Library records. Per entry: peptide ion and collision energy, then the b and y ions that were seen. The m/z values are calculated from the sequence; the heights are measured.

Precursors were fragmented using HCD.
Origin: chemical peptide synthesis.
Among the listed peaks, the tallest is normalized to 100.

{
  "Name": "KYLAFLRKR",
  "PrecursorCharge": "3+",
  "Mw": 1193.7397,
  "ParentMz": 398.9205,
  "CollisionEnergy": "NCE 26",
  "peak_list": [[175.119, 5, "y1+"], [286.703, 1, "y4++"], [292.166, 1, "b2+"], [303.214, 1, "y2+"], [360.237, 1, "y5++"], [395.756, 7, "y6++"], [405.250, 1, "b3+"], [446.774, 1, "b7++"], [452.298, 37, "y7++"], [510.821, 1, "b8++"], [533.830, 100, "y8++"], [572.399, 1, "y4+"], [719.468, 1, "y5+"], [790.505, 1, "y6+"], [892.540, 2, "b7+"]]
}

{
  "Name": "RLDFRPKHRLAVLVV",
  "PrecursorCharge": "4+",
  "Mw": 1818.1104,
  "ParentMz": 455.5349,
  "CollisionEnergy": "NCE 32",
  "peak_list": [[118.086, 34, "y1+"], [217.155, 4, "y2+"], [344.698, 5, "b5++"], [385.219, 36, "b3+"], [402.904, 1, "b9+++"], [464.277, 6, "b11+++"], [497.300, 36, "b12+++"], [525.801, 7, "b8++"], [534.995, 100, "b13+++"], [568.018, 31, "b14+++"], [695.913, 2, "b11++"], [745.447, 7, "b12++"], [801.989, 9, "b13++"]]
}

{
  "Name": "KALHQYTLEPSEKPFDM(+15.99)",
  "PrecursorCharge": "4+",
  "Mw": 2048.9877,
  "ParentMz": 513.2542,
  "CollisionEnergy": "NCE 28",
  "peak_list": [[166.053, 29, "y1+"], [200.139, 1, "b2+"], [225.645, 1, "b4++"], [281.080, 10, "y2+"], [289.674, 5, "b5++"], [313.223, 1, "b3+"], [362.198, 1, "b9+++"], [371.206, 6, "b6++"], [394.549, 1, "b10+++"], [421.730, 28, "b7++"], [423.559, 1, "b11+++"], [428.149, 1, "y3+"], [450.282, 9, "b4+"], [478.272, 52, "b8++"], [483.715, 47, "y8++"], [525.201, 21, "y4+"], [541.623, 1, "b14+++"], [542.793, 100, "b9++"], [578.341, 3, "b5+"], [590.646, 3, "b15+++"], [591.319, 5, "b10++"], [628.988, 6, "b16+++"], [634.835, 2, "b11++"], [653.296, 12, "y5+"], [655.303, 1, "y11++"], [699.357, 2, "b12++"], [741.404, 3, "b6+"], [763.404, 1, "b13++"], [782.339, 14, "y6+"], [842.452, 7, "b7+"], [869.371, 11, "y7+"], [955.536, 5, "b8+"], [966.424, 7, "y8+"], [1084.579, 6, "b9+"]]
}

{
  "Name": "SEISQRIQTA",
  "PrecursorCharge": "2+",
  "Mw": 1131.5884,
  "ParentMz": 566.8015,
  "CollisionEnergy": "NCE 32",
  "peak_list": [[191.103, 22, "y2+"], [217.082, 82, "b2+"], [319.161, 3, "y3+"], [330.166, 7, "b3+"], [351.182, 2, "b6++"], [402.222, 1, "y7++"], [407.725, 1, "b7++"], [417.198, 3, "b4+"], [432.245, 1, "y4+"], [458.764, 2, "y8++"], [471.754, 1, "b8++"], [522.278, 1, "b9++"], [545.257, 1, "b5+"], [588.346, 11, "y5+"], [701.358, 15, "b6+"], [716.405, 19, "y6+"], [803.437, 100, "y7+"], [814.442, 12, "b7+"], [916.521, 52, "y8+"], [942.500, 20, "b8+"], [1043.548, 1, "b9+"], [1045.564, 1, "y9+"]]
}

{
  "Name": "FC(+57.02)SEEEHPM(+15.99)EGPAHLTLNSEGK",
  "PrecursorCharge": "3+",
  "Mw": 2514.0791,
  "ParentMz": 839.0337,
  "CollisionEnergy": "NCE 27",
  "peak_list": [[147.113, 5, "y1+"], [204.134, 22, "y2+"], [308.106, 39, "b2+"], [333.177, 3, "y3+"], [395.138, 4, "b3+"], [420.209, 3, "y4+"], [499.767, 10, "y9++"], [524.181, 4, "b4+"], [534.252, 7, "y5+"], [583.812, 4, "y11++"], [612.323, 20, "y12++"], [647.336, 4, "y6+"], [653.224, 2, "b5+"], [675.242, 2, "b11++"], [748.384, 22, "y7+"], [750.362, 3, "y14++"], [782.266, 4, "b6+"], [798.888, 48, "y15++"], [827.817, 16, "b14++"], [861.468, 16, "y8+"], [867.417, 18, "y16++"], [884.359, 8, "b15++"], [919.325, 21, "b7+"], [931.939, 14, "y17++"], [934.883, 3, "b16++"], [996.460, 12, "y18++"], [998.527, 7, "y9+"], [1048.446, 2, "b18++"], [1060.981, 19, "y19++"], [1104.497, 100, "y20++"], [1156.483, 7, "b20++"], [1184.513, 11, "y21++"], [1184.994, 13, "b21++"], [1223.638, 3, "y12+"], [1292.456, 5, "b10+"], [1349.477, 2, "b11+"], [1517.567, 6, "b13+"], [1596.769, 4, "y15+"]]
}

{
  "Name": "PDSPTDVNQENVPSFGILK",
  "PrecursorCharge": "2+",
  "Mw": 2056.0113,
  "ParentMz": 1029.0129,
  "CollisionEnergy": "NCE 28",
  "peak_list": [[147.113, 8, "y1+"], [213.087, 6, "b2+"], [260.197, 14, "y2+"], [300.119, 15, "b3+"], [373.281, 3, "y3+"], [430.302, 13, "y4+"], [498.219, 6, "b5+"], [577.371, 6, "y5+"], [613.246, 24, "b6+"], [664.403, 4, "y6+"], [712.315, 16, "b7+"], [761.456, 100, "y7+"], [826.358, 8, "b8+"], [860.524, 8, "y8+"], [879.457, 17, "y16++"], [922.973, 11, "y17++"], [954.416, 7, "b9+"], [974.567, 12, "y9+"], [1083.459, 8, "b10+"], [1103.609, 15, "y10+"], [1197.502, 4, "b11+"], [1231.668, 9, "y11+"], [1296.570, 23, "b12+"], [1345.711, 25, "y12+"], [1444.779, 10, "y13+"], [1559.806, 6, "y14+"]]
}

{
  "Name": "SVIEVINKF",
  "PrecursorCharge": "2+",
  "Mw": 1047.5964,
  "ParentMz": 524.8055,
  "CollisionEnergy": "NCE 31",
  "peak_list": [[166.086, 13, "y1+"], [187.108, 100, "b2+"], [294.181, 34, "y2+"], [300.192, 22, "b3+"], [408.224, 52, "y3+"], [429.234, 23, "b4+"], [431.755, 7, "y7++"], [521.308, 43, "y4+"], [528.303, 8, "b5+"], [620.377, 67, "y5+"], [749.419, 68, "y6+"], [862.503, 71, "y7+"]]
}

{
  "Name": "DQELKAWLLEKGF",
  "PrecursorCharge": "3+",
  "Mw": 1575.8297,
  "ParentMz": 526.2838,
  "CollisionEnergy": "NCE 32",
  "peak_list": [[166.086, 27, "y1+"], [223.108, 16, "y2+"], [244.093, 64, "b2+"], [297.168, 20, "y5++"], [351.203, 70, "y3+"], [353.710, 7, "y6++"], [373.135, 25, "b3+"], [436.219, 5, "b7++"], [480.245, 67, "y4+"], [482.269, 10, "y8++"], [486.219, 11, "b4+"], [492.761, 2, "b8++"], [546.316, 29, "y9++"], [593.329, 100, "y5+"], [602.858, 27, "y10++"], [614.314, 5, "b5+"], [667.379, 32, "y11++"], [685.352, 22, "b6+"], [706.413, 40, "y6+"], [871.431, 22, "b7+"], [892.493, 13, "y7+"], [963.530, 17, "y8+"], [984.515, 6, "b8+"], [1091.625, 3, "y9+"]]
}